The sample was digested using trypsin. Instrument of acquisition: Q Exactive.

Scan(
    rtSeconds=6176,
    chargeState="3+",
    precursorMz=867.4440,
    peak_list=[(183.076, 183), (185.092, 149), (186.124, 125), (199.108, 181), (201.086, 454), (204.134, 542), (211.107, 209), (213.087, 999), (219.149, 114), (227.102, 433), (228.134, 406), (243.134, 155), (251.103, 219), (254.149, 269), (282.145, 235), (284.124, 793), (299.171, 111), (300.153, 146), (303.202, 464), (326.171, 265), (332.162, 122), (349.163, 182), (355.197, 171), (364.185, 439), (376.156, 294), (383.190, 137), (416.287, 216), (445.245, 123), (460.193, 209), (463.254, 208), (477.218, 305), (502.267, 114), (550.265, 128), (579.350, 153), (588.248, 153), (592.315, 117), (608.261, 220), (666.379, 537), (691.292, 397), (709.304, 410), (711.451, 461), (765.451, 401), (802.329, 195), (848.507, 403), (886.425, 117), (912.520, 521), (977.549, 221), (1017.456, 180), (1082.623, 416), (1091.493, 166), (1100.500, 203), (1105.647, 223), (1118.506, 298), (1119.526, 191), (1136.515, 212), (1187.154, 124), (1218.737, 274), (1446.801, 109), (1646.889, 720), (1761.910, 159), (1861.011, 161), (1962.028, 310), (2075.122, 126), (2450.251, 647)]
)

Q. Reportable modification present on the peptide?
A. Negative.

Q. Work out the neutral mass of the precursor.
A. 2599.310 Da, from (m/z − 1.00728) × 3.

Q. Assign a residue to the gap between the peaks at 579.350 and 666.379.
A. The gap is 87.029, which matches serine (S), residue mass 87.032.

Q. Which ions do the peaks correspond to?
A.
y2	204.134
y3	303.202
y4	416.287
y5	579.350
y6	666.379
y7	765.451
y8	912.520
y10	1082.623
y18	1962.028
b2	201.086
b3	300.153
b10	1136.515
y2-H2O	186.124
y14-H2O	1446.801
b2-H2O	183.076
b3-H2O	282.145
b8-H2O	886.425
b9-H2O	1017.456
b10-H2O	1118.506
int. AVG	228.134
int. PDA	284.124
int. AVQ	299.171
int. PNH	349.163
int. SYL	364.185
int. PDAV	383.190
int. VSYL	463.254
int. QPNH	477.218
int. PNHQM	608.261
int. PNHQMT	709.304

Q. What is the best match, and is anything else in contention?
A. EAVQPNHQMTPDAVGLFVSYLVGK (almost certain, 99%)

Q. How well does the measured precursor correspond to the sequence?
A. The expected m/z is 867.4441, making the error -0.1 ppm.

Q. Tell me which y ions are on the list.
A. y2, y3, y4, y5, y6, y7, y8, y10 and y18.